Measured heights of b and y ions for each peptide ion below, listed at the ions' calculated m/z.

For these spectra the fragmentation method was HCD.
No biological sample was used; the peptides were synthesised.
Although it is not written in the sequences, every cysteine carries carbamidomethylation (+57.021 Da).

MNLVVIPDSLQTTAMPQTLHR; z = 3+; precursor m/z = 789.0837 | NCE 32
	175.119, 17.8 "y1"
	246.091, 100.0 "b2"
	312.178, 9.5 "y2"
	359.175, 76.2 "b3"
	376.214, 3.1 "y6++"
	425.262, 3.6 "y3"
	458.243, 24.0 "b4"
	526.310, 10.4 "y4"
	557.312, 10.7 "b5"
	642.330, 4.5 "y11++"
	654.368, 3.4 "y5"
	742.388, 14.0 "y13++"
	751.421, 83.4 "y6"
	848.428, 78.8 "y15++"
	882.461, 38.0 "y7"
	882.475, 38.0 "b8"
	904.970, 19.5 "y16++"
	953.499, 34.7 "y8"
	954.504, 19.8 "y17++"
	1054.546, 35.9 "y9"
	1155.594, 43.2 "y10"
	1283.652, 21.4 "y11"
	1396.737, 3.0 "y12"
	1695.848, 7.9 "y15"

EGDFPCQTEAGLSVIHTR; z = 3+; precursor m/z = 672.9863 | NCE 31
	175.119, 11.1 "y1"
	187.071, 4.3 "b2"
	207.116, 6.3 "y3++"
	263.658, 8.2 "y4++"
	276.167, 18.3 "y2"
	302.098, 45.0 "b3"
	313.193, 4.6 "y5++"
	356.709, 15.9 "y6++"
	413.226, 46.8 "y3"
	441.761, 7.4 "y8++"
	449.167, 5.9 "b4"
	477.280, 8.8 "y9++"
	526.310, 49.0 "y4"
	541.801, 1.3 "y10++"
	546.219, 2.5 "b5"
	592.325, 6.5 "y11++"
	625.378, 24.0 "y5"
	656.354, 6.5 "y12++"
	706.250, 1.6 "b6"
	712.410, 72.8 "y6"
	736.370, 23.4 "y13++"
	784.896, 100.0 "y14++"
	825.494, 13.1 "y7"
	834.309, 2.6 "b7"
	858.430, 10.4 "y15++"
	882.516, 46.8 "y8"
	935.356, 1.7 "b8"
	953.553, 37.1 "y9"
	1064.399, 2.0 "b9"
	1082.595, 18.3 "y10"
	1183.643, 22.9 "y11"
	1192.458, 2.9 "b11"
	1311.702, 13.4 "y12"
	1471.732, 2.1 "y13"

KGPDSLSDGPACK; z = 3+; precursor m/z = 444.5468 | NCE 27
	147.113, 10.2 "y1"
	186.124, 2.0 "b2"
	238.120, 47.1 "y4++"
	243.121, 2.4 "b5++"
	266.631, 23.8 "y5++"
	299.663, 4.0 "b6++"
	307.143, 30.2 "y2"
	324.145, 4.9 "y6++"
	343.179, 8.5 "b7++"
	367.661, 5.0 "y7++"
	378.181, 31.6 "y3"
	398.203, 13.4 "b4"
	400.693, 2.3 "b8++"
	429.204, 2.8 "b9++"
	475.233, 60.2 "y4"
	485.235, 100.0 "b5"
	513.249, 0.7 "b11++"
	532.255, 79.1 "y5"
	593.264, 1.1 "b12++"
	598.320, 66.3 "b6"
	647.282, 52.6 "y6"
	685.352, 15.7 "b7"
	734.314, 51.3 "y7"
	800.378, 11.2 "b8"
	857.400, 8.5 "b9"
	1025.490, 0.7 "b11"

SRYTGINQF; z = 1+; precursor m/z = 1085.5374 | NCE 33
	244.140, 47.9 "b2"
	408.188, 52.5 "y3"
	565.273, 32.5 "b5"
	792.400, 62.4 "b7"
	920.458, 100.0 "b8"

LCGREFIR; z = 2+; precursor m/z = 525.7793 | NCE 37
	175.119, 100.0 "y1"
	274.122, 15.1 "b2"
	288.203, 7.5 "y2"
	308.647, 0.9 "b5++"
	331.143, 1.2 "b3"
	360.711, 2.4 "y5++"
	382.181, 2.8 "b6++"
	389.222, 20.4 "y6++"
	435.271, 23.4 "y3"
	438.723, 0.9 "b7++"
	469.237, 17.0 "y7++"
	487.245, 10.4 "b4"
	564.314, 22.4 "y4"
	616.287, 11.9 "b5"
	763.356, 36.3 "b6"
	777.437, 3.4 "y6"
	876.440, 19.9 "b7"
	937.467, 1.8 "y7"

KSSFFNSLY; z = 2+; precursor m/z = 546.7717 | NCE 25
	182.081, 100.0 "y1"
	216.134, 0.7 "b2"
	295.165, 18.3 "y2"
	303.166, 0.9 "b3"
	356.177, 2.7 "b6++"
	382.197, 0.9 "y3"
	399.693, 15.9 "b7++"
	450.235, 6.0 "b4"
	456.235, 0.6 "b8++"
	597.303, 10.9 "b5"
	643.309, 0.7 "y5"
	711.346, 9.3 "b6"
	798.378, 50.4 "b7"
	877.409, 2.0 "y7"
	911.462, 55.4 "b8"

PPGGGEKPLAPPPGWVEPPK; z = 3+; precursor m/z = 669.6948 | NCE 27
	147.113, 7.5 "y1"
	171.113, 3.3 "y3++"
	244.166, 9.0 "y2"
	341.218, 28.5 "y3"
	360.687, 4.2 "b8++"
	417.229, 6.2 "b9++"
	452.748, 46.2 "b10++"
	495.220, 6.0 "b6"
	501.274, 29.2 "b11++"
	503.771, 20.8 "y9++"
	549.801, 16.6 "b12++"
	552.298, 100.0 "y10++"
	623.315, 12.4 "b7"
	720.367, 7.5 "b8"
	812.430, 5.8 "y7"
	833.452, 7.0 "b9"
	833.933, 14.2 "b17++"
	904.489, 52.6 "b10"
	909.483, 20.3 "y8"
	955.512, 6.3 "y19++"
	1006.536, 23.9 "y9"
	1103.588, 28.6 "y10"

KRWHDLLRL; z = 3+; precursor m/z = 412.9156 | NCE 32
	132.102, 7.6 "y1"
	285.203, 6.7 "b2"
	288.203, 31.2 "y2"
	304.674, 52.4 "b4++"
	362.188, 28.0 "b5++"
	383.732, 11.1 "y6++"
	401.287, 81.2 "y3"
	418.730, 8.6 "b6++"
	475.272, 2.8 "b7++"
	514.371, 75.2 "y4"
	554.822, 15.3 "y8++"
	608.342, 4.6 "b4"
	629.398, 100.0 "y5"
	723.369, 4.3 "b5"
	766.457, 8.2 "y6"

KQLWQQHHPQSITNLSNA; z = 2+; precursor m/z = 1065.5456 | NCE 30
	257.161, 6.5 "b2"
	291.130, 9.9 "y3"
	370.245, 16.0 "b3"
	518.257, 7.2 "y5"
	556.324, 19.0 "b4"
	619.305, 16.0 "y6"
	656.339, 14.2 "b10++"
	684.383, 7.6 "b5"
	699.855, 16.9 "b11++"
	756.397, 20.6 "b12++"
	806.921, 20.0 "b13++"
	812.441, 13.2 "b6"
	819.421, 7.2 "y8"
	863.942, 65.4 "b14++"
	920.484, 87.5 "b15++"
	937.469, 10.3 "y16++"
	949.500, 34.7 "b7"
	964.000, 42.8 "b16++"
	1001.498, 13.9 "y17++"
	1021.022, 45.6 "b17++"
	1044.532, 46.9 "y10"
	1086.559, 100.0 "b8"
	1181.591, 15.4 "y11"
	1311.671, 8.3 "b10"

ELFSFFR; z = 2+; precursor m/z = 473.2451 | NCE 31
	175.119, 17.3 "y1"
	243.134, 11.8 "b2"
	322.187, 23.0 "y2"
	352.182, 2.4 "y5++"
	469.256, 38.5 "y3"
	556.288, 100.0 "y4"
	703.356, 84.0 "y5"
	816.440, 3.0 "y6"